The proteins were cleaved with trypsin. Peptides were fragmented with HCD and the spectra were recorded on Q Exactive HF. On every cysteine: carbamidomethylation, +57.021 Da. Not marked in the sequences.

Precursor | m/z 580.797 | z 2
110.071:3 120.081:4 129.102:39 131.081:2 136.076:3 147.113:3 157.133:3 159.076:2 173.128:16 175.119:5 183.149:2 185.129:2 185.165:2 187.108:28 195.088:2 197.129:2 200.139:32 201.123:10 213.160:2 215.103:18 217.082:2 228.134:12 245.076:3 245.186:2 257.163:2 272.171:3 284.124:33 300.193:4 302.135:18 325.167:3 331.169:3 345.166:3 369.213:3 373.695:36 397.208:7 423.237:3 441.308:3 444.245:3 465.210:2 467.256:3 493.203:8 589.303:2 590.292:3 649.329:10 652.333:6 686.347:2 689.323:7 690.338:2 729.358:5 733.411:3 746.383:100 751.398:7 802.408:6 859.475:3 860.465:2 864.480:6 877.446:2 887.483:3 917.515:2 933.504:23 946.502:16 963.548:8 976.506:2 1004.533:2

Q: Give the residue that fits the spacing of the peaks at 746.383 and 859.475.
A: The gap equals 113.092 and corresponds to leucine or isoleucine (L/I), which has a residue mass of 113.084.

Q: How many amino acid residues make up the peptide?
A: 10 amino acid residues.

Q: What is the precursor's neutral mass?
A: M = (m/z − 1.00728) × 2 = 1159.579 Da.

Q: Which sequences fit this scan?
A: DVSIPPETFR
How sure: probable

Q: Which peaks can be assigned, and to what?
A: imm F = 120.081; internal SI-CO = 173.128; y1 = 175.119; a2 = 187.108; internal SI = 201.123; b2 = 215.103; b3-H2O = 284.124; internal VSI = 300.193; b3 = 302.135; y5(2+) = 325.167; y6(2+) = 373.695; b4-H2O = 397.208; y3 = 423.237; y5 = 649.329; y6-NH3 = 729.358; y6 = 746.383; y7 = 859.475; y8 = 946.502